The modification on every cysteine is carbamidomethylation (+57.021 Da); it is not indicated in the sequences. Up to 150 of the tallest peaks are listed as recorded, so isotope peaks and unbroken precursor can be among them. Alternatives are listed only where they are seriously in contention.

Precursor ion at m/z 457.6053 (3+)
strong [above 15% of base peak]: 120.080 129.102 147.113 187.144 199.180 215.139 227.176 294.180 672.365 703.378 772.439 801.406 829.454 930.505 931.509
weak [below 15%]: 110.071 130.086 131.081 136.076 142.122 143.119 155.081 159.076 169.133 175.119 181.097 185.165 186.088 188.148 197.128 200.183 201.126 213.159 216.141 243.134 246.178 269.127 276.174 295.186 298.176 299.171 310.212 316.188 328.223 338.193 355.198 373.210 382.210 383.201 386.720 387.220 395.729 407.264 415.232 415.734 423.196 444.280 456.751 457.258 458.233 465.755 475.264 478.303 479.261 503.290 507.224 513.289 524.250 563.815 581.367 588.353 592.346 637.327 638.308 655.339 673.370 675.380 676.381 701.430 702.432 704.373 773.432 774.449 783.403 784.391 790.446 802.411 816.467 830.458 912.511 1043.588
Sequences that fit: none found

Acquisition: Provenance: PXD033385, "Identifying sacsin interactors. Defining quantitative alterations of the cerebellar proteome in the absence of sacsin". The study's record names Homo sapiens and Mus musculus. The sample: strain: C57BL/6; material: cerebellum; genotype: wild type; extract: whole tissue lysate (8 M urea); method: Orbitrap Exploris 480. The proteins underwent trypsin digestion. Dissociation method: HCD.